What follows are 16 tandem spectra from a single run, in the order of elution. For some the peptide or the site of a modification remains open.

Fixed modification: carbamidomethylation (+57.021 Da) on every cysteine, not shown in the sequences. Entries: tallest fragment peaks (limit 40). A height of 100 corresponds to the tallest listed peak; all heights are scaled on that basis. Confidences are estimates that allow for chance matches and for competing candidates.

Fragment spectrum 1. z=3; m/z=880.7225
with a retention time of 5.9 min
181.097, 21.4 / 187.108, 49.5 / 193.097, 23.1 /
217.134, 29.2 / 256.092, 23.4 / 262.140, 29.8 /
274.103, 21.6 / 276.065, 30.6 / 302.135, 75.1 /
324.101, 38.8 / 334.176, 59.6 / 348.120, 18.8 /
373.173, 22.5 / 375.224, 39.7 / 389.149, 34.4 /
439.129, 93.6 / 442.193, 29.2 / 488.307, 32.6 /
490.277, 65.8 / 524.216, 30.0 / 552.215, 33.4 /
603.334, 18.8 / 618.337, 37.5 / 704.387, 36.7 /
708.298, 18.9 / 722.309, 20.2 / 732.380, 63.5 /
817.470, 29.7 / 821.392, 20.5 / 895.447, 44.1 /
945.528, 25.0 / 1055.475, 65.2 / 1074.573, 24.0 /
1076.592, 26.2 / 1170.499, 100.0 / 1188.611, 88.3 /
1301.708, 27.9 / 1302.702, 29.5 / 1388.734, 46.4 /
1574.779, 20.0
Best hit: YCDLLGVSYGDNLDCYNQRPFA (0.99)
Modified residues: only the fixed ones
Elemental formula: C115H166N30O38S2
Mass error: +1.4 ppm
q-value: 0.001
Observed mass: 2639.146 Da
Stretches of unproven order: Y1-C2, L5-V7, S8-L13, P20-A22
Marked peaks: 187.108 = int(VS) | 276.065 = int(CD) | 324.101 = b2 | 334.176 = y3 | 389.149 = int(CDL) | 439.129 = b3 | 490.277 = y4 | 524.216 = a4 | 552.215 = b4 | 618.337 = y5 | 732.380 = y6 | 821.392 = b7 | 895.447 = y7 | 1055.475 = y8 | 1170.499 = y9

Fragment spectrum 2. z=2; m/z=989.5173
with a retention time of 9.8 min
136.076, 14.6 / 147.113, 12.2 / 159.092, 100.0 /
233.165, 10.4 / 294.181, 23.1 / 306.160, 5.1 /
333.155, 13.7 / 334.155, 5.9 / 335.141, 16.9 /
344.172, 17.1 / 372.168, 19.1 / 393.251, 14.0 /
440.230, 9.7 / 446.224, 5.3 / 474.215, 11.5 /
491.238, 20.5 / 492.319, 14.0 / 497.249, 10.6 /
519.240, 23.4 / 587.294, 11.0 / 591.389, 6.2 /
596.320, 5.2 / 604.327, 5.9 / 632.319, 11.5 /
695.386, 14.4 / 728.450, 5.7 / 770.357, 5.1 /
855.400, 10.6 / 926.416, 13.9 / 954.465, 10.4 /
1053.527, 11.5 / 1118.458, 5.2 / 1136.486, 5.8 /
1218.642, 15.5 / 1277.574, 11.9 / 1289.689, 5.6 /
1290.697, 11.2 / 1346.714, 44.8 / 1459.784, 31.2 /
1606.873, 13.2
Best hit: GGAWFLGATEPYHVVVFK (0.99)
Modified residues: none
Elemental formula: C97H136N22O23
Mass error: +2.6 ppm
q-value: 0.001
Observed mass: 1977.020 Da
Stretches of unproven order: G1-W4, T9-Y12
Marked peaks: 136.076 = immonium Y | 147.113 = y1 | 159.092 = immonium W | 294.181 = y2 | 306.160 = int(WF-CO) | 334.155 = int(WF) | 344.172 = a4 | 372.168 = b4 | 393.251 = y3 | 491.238 = a5 | 492.319 = y4 | 497.249 = int(PYHV) | 519.240 = b5 | 591.389 = y5 | 596.320 = int(PYHVV) | 604.327 = a6 | 632.319 = b6 | 695.386 = int(PYHVVV) | 728.450 = y6 | 1218.642 = y10 | 1289.689 = y11 | 1346.714 = y12 | 1459.784 = y13 | 1606.873 = y14

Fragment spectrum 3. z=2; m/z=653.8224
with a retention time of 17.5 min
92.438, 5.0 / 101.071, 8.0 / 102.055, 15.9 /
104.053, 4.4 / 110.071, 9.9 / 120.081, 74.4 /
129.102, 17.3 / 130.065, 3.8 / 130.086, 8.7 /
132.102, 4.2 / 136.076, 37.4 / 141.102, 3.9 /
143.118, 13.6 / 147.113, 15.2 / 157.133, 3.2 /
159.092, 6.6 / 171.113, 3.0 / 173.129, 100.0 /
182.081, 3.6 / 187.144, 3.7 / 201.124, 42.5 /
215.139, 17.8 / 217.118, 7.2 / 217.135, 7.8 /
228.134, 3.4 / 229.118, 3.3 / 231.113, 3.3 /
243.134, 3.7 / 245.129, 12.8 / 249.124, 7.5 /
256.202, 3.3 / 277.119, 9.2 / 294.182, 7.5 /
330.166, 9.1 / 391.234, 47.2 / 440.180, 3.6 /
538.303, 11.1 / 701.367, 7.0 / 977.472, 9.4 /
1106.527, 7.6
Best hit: SLEFEYFPFK (0.99)
Modified residues: none
Elemental formula: C66H87N11O17
Mass error: +1.6 ppm
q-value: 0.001
Observed mass: 1305.630 Da
Stretches of unproven order: S1-L2, F4-E5
Marked peaks: 102.055 = immonium E | 120.081 = immonium F | 129.102 = y1-H2O | 130.086 = y1-NH3 | 136.076 = immonium Y | 147.113 = y1 | 173.129 = a2 | 201.124 = b2 | 215.139 = int(LE-CO) | 217.135 = int(FP-CO) | 243.134 = int(LE) | 245.129 = int(FP) | 249.124 = int(EF-CO) | 277.119 = int(EF) | 294.182 = y2 | 330.166 = b3 | 391.234 = y3 | 440.180 = int(FEY) | 538.303 = y4 | 701.367 = y5 | 977.472 = y7 | 1106.527 = y8

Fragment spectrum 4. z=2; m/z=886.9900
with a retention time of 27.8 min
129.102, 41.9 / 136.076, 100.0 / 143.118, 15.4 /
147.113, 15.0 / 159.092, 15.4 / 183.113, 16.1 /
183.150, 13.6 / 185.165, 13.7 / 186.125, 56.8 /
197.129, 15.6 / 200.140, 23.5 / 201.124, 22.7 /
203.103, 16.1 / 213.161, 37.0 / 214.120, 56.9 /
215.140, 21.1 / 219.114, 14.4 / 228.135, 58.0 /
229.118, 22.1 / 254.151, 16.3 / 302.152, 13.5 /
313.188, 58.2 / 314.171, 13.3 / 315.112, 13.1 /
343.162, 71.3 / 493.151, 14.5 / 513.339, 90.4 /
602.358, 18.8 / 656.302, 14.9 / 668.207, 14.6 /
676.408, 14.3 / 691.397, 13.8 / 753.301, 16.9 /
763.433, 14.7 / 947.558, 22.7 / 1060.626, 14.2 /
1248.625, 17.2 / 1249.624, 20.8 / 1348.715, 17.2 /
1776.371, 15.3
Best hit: LNDLEQLALSYPGVIK (0.99)
Modified residues: none
Elemental formula: C81H133N19O25
Mass error: -3.7 ppm
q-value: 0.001
Observed mass: 1771.965 Da
Stretches of unproven order: L1-N2, L4-L7, A8-L9, P12-I15
Marked peaks: 129.102 = y1-H2O | 136.076 = immonium Y | 147.113 = y1 | 200.140 = a2 | 228.135 = b2 | 254.151 = int(PGV) | 313.188 = int(QLA) | 343.162 = b3 | 513.339 = y5 | 676.408 = y6 | 763.433 = y7 | 947.558 = y9

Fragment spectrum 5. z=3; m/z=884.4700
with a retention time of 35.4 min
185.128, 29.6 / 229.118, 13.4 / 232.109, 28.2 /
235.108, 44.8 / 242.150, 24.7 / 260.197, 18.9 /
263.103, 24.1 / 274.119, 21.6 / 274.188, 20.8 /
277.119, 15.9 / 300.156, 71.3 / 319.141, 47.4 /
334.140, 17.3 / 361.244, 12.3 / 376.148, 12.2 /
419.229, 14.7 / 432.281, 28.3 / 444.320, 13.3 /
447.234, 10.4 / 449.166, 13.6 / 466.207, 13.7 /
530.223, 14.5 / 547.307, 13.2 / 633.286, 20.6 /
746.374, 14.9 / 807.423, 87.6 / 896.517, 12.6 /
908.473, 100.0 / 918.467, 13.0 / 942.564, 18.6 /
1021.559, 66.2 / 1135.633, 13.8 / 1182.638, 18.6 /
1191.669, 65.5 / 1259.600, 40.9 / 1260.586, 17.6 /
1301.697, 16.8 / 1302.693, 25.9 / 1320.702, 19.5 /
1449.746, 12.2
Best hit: AIKGGYAIPAFNFNNMEQLQAIIK (0.60)
Observed mass: 2650.388 Da
Marked peaks: 185.128 = b2 | 260.197 = y2 | 444.320 = y4 | 942.564 = y8 | 1301.697 = y11 | 1302.693 = y11 13C

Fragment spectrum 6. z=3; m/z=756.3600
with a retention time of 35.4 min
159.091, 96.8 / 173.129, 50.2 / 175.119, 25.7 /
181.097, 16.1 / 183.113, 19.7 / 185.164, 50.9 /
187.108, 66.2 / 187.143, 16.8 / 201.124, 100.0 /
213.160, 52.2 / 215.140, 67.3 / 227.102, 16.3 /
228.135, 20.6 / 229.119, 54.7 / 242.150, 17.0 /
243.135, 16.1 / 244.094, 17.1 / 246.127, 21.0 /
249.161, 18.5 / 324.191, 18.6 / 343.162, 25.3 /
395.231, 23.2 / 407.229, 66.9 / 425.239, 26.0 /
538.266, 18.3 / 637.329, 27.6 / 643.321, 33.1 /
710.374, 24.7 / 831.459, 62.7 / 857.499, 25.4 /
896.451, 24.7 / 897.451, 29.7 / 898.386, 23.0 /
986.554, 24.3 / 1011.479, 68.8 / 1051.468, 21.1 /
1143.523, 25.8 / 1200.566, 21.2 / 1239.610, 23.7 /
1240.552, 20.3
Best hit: IVDQCANGGLDLDWDTVFTK (0.90)
Modified residues: only the fixed ones
Elemental formula: C99H151N25O34S
Mass error: +0.3 ppm
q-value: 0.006
Observed mass: 2266.058 Da
Stretches of unproven order: I1-V2, D3-L10, D15-V17, F18-K20
Marked peaks: 159.091 = immonium W | 185.164 = a2 | 213.160 = b2 | 228.135 = int(GGL) | 343.162 = int(VDQ) | 395.231 = y3 | 710.374 = y6 | 896.451 = y7 | 898.386 = b9-NH3 | 1011.479 = y8 | 1143.523 = b11 | 1239.610 = y10

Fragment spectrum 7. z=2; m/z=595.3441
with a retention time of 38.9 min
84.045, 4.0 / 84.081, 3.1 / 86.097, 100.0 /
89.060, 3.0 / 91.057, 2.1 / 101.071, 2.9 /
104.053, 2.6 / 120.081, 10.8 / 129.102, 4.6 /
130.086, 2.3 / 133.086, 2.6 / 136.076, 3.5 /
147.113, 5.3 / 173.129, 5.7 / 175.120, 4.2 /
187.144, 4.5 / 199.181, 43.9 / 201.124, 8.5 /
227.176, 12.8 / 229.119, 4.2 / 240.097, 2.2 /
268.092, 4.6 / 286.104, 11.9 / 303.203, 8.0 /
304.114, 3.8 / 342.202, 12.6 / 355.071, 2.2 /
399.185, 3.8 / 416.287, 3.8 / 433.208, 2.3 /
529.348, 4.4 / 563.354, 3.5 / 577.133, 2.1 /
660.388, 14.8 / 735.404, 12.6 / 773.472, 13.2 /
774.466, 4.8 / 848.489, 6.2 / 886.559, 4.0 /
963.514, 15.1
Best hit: LLDIGDFVGIK (0.99)
Modified residues: none
Elemental formula: C56H92N12O16
Mass error: -1.5 ppm
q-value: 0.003
Observed mass: 1188.674 Da
Stretches of unproven order: G5-D6, V8-I10
Marked peaks: 84.081 = immonium K-NH3 | 86.097 = immonium L/I | 120.081 = immonium F | 129.102 = y1-H2O | 130.086 = y1-NH3 | 147.113 = y1 | 199.181 = a2 | 201.124 = int(LD-CO) | 227.176 = b2 | 229.119 = int(LD) | 342.202 = b3 | 416.287 = y4 | 433.208 = int(IGDF) | 563.354 = y5 | 735.404 = y7 | 848.489 = y8 | 963.514 = y9

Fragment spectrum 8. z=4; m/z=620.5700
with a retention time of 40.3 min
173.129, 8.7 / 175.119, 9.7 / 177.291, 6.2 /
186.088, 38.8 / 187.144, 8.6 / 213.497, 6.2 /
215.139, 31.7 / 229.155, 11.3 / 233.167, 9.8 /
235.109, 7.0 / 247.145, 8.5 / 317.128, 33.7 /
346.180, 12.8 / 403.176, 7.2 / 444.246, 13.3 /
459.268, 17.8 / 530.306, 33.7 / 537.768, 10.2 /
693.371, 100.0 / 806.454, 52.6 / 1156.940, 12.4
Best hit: NAMFVPHYTLNANSIIYALNGR (0.90)
Modified residues: none
Elemental formula: C112H171N31O31S
Mass error: +1.2 ppm
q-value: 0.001
Observed mass: 2478.251 Da
Stretches of unproven order: N1-A2, F4-I15, N20-G21
Marked peaks: 175.119 = y1 | 186.088 = b2 | 187.144 = int(TL-CO) | 215.139 = int(TL) | 235.109 = int(YA) | 247.145 = int(FV) | 317.128 = b3 | 346.180 = y3 | 459.268 = y4 | 530.306 = y5 | 693.371 = y6 | 806.454 = y7

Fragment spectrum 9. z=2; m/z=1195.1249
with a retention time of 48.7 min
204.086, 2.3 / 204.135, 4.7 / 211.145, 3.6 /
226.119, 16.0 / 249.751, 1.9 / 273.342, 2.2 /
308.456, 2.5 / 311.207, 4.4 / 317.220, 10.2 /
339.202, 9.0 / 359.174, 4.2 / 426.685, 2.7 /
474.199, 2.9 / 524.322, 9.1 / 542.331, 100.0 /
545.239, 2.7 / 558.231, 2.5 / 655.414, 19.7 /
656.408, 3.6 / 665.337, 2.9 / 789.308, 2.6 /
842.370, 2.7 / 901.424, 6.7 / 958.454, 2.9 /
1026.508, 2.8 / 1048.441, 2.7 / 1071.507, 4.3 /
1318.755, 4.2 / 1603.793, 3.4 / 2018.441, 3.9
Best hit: LPFNDAQDGISNTFTIIPGALGK (0.90)
Modified residues: none
Elemental formula: C108H169N27O34
Mass error: +1.1 ppm
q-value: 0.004
Observed mass: 2388.235 Da
Stretches of unproven order: L1-P2, F3-I10, S11-I16, P18-A20, G22-K23
Marked peaks: 204.135 = y2 | 211.145 = b2 | 226.119 = int(PGA) | 317.220 = y3 | 339.202 = int(IPGA) | 359.174 = int(PFN) | 474.199 = int(PFND) | 542.331 = y6 | 545.239 = int(PFNDA) | 655.414 = y7 | 1071.507 = b10 | 1318.755 = y13

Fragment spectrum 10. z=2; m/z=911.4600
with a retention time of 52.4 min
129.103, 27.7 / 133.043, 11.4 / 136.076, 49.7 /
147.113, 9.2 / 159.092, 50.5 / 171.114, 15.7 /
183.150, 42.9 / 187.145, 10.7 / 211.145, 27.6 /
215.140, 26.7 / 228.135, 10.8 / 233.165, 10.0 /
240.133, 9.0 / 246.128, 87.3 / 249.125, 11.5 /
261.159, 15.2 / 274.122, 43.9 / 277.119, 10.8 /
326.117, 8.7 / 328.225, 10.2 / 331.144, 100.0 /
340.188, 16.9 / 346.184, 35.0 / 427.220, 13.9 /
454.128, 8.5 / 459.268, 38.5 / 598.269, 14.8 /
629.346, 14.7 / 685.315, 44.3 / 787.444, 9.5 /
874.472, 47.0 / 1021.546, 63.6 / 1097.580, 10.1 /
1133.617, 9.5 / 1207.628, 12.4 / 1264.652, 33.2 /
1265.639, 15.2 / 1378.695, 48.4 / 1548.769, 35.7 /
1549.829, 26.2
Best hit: CLGLNGWFSTNILGNR (0.99)
Modified residues: only the fixed ones
Elemental formula: C80H124N24O23S
Mass error: +3.4 ppm
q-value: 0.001
Observed mass: 1820.905 Da
Stretches of unproven order: C1-L2, T10-I12, G14-R16
Marked peaks: 133.043 = a1 | 159.092 = immonium W | 171.114 = int(LG) | 228.135 = int(LN) | 246.128 = a2 | 274.122 = b2 | 331.144 = b3 | 346.184 = y3 | 459.268 = y4 | 598.269 = b6-NH3 | 787.444 = y7 | 874.472 = y8 | 1021.546 = y9 | 1207.628 = y10 | 1264.652 = y11 | 1378.695 = y12

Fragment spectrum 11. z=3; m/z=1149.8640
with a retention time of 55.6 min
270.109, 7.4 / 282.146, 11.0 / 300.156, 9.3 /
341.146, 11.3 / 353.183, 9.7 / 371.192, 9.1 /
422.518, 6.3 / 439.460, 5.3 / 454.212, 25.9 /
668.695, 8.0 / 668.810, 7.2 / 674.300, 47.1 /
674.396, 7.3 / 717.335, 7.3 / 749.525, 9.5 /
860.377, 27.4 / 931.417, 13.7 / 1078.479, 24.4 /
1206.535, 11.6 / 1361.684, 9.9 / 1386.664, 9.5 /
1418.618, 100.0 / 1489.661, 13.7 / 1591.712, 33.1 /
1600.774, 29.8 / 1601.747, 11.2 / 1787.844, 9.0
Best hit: EVAAFLAQTSHETTGGWATAPDGAFAWGYCFK (0.90)
Modified residues: only the fixed ones
Elemental formula: C158H219N39O47S
Mass error: +1.0 ppm
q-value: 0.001
Observed mass: 3446.570 Da
Stretches of unproven order: E1-A3, F5-G16, W17-T19, P21-D22, G23-A24, G28-Y29, C30-K32
Marked peaks: 270.109 = int(PDG) | 282.146 = b3-H2O | 300.156 = b3 | 341.146 = int(APDG) | 353.183 = b4-H2O | 371.192 = b4 | 454.212 = y3 | 674.300 = y5 | 860.377 = y6 | 931.417 = y7 | 1078.479 = y8 | 1206.535 = y10 | 1418.618 = y12 | 1489.661 = y13 | 1600.774 = b16 | 1601.747 = y30-NH3²⁺

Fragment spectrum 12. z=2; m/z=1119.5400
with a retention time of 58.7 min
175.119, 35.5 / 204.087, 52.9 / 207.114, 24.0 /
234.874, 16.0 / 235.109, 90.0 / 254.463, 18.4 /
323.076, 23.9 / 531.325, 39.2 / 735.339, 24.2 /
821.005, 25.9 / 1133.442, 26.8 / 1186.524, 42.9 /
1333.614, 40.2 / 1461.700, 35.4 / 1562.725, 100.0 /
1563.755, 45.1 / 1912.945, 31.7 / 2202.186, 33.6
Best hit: SFVNDITKFDYDFDLVSGR (0.90)
Modified residues: none
Elemental formula: C102H148N24O33
Mass error: +0.6 ppm
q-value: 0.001
Observed mass: 2237.065 Da
Stretches of unproven order: S1-F2, V3-I6, D10-D14, L15-G18
Marked peaks: 175.119 = y1 | 207.114 = a2 | 235.109 = b2 | 531.325 = y5 | 1186.524 = y10 | 1333.614 = y11 | 1461.700 = y12 | 1562.725 = y13

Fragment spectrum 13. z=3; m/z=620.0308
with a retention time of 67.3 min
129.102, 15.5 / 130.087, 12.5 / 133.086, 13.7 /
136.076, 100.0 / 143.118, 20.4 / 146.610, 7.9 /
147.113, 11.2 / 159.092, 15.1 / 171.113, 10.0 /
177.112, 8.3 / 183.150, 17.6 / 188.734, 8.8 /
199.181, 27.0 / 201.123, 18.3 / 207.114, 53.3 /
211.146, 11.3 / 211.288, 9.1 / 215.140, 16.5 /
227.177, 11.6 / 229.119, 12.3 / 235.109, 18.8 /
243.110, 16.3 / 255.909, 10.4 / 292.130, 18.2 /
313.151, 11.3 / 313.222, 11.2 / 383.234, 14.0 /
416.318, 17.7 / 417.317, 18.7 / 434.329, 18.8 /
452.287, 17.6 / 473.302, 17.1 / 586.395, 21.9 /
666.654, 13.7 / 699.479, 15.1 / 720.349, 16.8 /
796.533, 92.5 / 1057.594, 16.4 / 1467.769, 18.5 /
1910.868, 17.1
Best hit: YAGVDTLLGATPLLGAVVK (0.90)
Modified residues: none
Elemental formula: C86H144N20O25
Mass error: +5.1 ppm
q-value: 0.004
Observed mass: 1857.071 Da
Stretches of unproven order: Y1-A2, V4-L7, L8-T11, G15-V18
Marked peaks: 129.102 = y1-H2O | 130.087 = y1-NH3 | 136.076 = immonium Y | 143.118 = int(LG-CO) | 147.113 = y1 | 171.113 = int(LG) | 183.150 = int(PL-CO) | 199.181 = int(LL-CO) | 207.114 = a2 | 211.146 = int(PL) | 215.140 = int(TL) | 227.177 = int(LL) | 235.109 = b2 | 292.130 = b3 | 452.287 = int(PLLGA) | 473.302 = y5 | 586.395 = y6 | 699.479 = y7 | 720.349 = b7 | 796.533 = y8

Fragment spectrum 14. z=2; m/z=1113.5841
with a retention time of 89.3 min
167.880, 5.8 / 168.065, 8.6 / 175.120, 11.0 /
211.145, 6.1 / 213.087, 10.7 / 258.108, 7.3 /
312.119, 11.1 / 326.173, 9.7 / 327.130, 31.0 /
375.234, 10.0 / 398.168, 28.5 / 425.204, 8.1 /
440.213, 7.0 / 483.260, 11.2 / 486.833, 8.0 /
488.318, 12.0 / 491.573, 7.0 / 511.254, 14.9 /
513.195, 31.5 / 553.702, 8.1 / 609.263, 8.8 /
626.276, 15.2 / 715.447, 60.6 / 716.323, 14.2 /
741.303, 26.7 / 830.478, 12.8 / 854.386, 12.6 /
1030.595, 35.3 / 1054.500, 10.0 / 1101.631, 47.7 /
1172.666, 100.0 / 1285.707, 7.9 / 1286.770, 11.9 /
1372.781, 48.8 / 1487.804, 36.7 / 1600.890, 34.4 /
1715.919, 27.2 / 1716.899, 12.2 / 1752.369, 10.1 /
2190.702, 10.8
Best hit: LPDNADLDSIAASLDAGVLTVR (0.99)
Modified residues: none
Elemental formula: C95H160N26O35
Mass error: -0.1 ppm
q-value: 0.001
Observed mass: 2225.154 Da
Stretches of unproven order: L1-P2, S9-I10, S13-L14, A16-V18, T20-V21
Marked peaks: 175.120 = y1 | 211.145 = b2 | 213.087 = int(PD) | 326.173 = b3 | 327.130 = int(PDN) | 375.234 = y3 | 398.168 = int(PDNA) | 440.213 = b4 | 483.260 = a5 | 488.318 = y4 | 511.254 = b5 | 513.195 = int(PDNAD) | 609.263 = b6-NH3 | 626.276 = b6 | 715.447 = y7 | 830.478 = y8 | 854.386 = b8 | 1030.595 = y10 | 1054.500 = b10 | 1101.631 = y11 | 1172.666 = y12 | 1372.781 = y14 | 1487.804 = y15 | 1600.890 = y16 | 1715.919 = y17

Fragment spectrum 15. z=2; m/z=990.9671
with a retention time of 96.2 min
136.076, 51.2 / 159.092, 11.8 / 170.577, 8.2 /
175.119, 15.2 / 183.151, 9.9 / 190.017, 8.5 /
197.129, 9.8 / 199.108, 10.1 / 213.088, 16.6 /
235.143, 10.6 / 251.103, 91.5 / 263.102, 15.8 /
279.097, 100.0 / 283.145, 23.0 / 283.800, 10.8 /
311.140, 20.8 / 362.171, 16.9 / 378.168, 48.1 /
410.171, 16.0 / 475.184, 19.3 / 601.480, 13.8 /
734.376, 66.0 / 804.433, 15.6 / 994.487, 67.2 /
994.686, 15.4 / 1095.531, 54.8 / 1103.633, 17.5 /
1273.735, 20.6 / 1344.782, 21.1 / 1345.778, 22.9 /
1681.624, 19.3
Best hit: DYVFDFVTPYPDFDLK (0.90)
Modified residues: none
Elemental formula: C97H129N17O28
Mass error: +0.2 ppm
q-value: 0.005
Observed mass: 1979.920 Da
Stretches of unproven order: D1-Y2, F4-V7, P9-Y10, P11-K16
Marked peaks: 136.076 = immonium Y | 199.108 = int(TP) | 213.088 = int(PD) | 251.103 = a2 | 263.102 = int(FD) | 279.097 = b2 | 362.171 = int(VFD) | 378.168 = b3 | 410.171 = int(FDF) | 475.184 = int(PDFD) | 734.376 = y6 | 994.487 = y8 | 1095.531 = y9

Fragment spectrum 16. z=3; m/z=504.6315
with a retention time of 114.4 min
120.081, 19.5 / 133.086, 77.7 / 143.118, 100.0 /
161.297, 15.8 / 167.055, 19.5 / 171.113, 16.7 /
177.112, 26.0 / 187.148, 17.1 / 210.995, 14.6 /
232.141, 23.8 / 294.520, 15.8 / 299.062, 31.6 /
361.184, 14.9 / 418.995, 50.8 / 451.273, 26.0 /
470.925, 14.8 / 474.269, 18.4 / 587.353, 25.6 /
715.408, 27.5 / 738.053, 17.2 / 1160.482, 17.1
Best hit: GITGEILLQLLEGR (0.90)
Modified residues: none
Elemental formula: C67H118N18O21
Mass error: +0.5 ppm
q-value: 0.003
Observed mass: 1510.873 Da
Stretches of unproven order: G1-I2, T3-L8, G13-R14
Marked peaks: 143.118 = a2 | 171.113 = b2 | 232.141 = y2 | 361.184 = y3 | 474.269 = y4 | 587.353 = y5 | 715.408 = y6

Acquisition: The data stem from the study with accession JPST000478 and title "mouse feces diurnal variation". The study examines diurnal variation of the mouse fecal metaproteome. Feces were collected at several time points of the day (T1–T3) on several days (D1–D3), apparently from several mice, and analysed by shotgun proteomics. Recorded for this sample: organism: Mus musculus; material: feces. The proteins were cleaved with trypsin. The mass spectrometer used for acquisition was Q Exactive.